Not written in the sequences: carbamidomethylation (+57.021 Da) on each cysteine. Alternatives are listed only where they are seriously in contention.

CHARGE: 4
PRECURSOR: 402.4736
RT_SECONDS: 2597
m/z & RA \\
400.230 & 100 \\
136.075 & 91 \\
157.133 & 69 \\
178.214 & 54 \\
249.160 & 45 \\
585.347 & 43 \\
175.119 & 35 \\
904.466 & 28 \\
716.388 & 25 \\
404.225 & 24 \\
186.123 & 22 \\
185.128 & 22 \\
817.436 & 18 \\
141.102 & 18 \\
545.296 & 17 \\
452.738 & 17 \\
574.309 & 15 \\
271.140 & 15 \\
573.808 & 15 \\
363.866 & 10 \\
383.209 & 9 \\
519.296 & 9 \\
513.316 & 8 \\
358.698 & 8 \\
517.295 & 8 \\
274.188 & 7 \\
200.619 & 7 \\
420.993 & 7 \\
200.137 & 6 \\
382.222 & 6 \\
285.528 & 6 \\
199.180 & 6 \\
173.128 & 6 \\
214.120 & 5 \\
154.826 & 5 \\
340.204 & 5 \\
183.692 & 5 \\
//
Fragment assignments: Imm-Y (136.075), a2 (157.133), y1 (175.119), b2 (185.128), int. GK (186.123), y3 2+ (200.619), y6 2+ (358.698), y3-H2O (382.222), y3-NH3 (383.209), y3 (400.230), y8 2+ (452.738), int. YIK[GG] (519.296), y9 2+ (573.808), y9 2+ 13C (574.309), y5 (585.347), y6 (716.388), y7 (817.436), y8 (904.466)
Rank 1: ALYIK[GG]STMGKPQR, 0.99
Formula: C70H119N21O20S; Theoretical neutral mass: 1605.8661 Da; Intensity explained: 68%; Protein: Large ribosomal subunit protein uL1 (RPL10A, P62906); Organism: Homo sapiens

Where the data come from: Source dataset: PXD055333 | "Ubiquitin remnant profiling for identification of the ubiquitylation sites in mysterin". The biological source of the sample is Homo sapiens. Conditions of this sample: strain: HEK293T; material: cells; genotype: mysterin ATPase mutant (K2426A/K2775A) overexpression; extract: K-ε-GG ubiquitin remnant peptide enrichment. Proteins were cut into peptides with trypsin. Note that the data were acquired on Orbitrap Fusion Lumos with HCD fragmentation.